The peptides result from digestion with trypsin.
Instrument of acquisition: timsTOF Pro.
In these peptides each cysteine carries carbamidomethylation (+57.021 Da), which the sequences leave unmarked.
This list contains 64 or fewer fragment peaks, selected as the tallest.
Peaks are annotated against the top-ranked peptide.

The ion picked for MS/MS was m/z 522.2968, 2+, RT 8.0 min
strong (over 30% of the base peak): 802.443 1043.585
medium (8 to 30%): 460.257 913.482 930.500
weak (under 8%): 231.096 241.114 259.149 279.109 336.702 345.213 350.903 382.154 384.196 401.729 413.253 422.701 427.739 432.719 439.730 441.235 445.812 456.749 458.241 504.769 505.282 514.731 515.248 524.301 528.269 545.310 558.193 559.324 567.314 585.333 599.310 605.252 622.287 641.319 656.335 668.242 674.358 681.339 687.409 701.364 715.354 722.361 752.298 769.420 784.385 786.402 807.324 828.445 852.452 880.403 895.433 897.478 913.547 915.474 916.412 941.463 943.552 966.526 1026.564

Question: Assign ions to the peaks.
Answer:
* 460.26 = y4
* 559.32 = y5 +V
* 687.41 = y6 +K
* 802.44 = y7 +D
* 401.73 = y7++
* 930.50 = y8 +Q
* 769.42 = b7
* 897.48 = b8 +Q
* 913.48 = y8-NH3
* 456.75 = y8-H2O++
* 567.31 = b5-NH3
* 1043.59 = p
* 413.25 = int KVNA

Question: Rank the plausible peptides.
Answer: {"IQDKVNAQK": "99%"}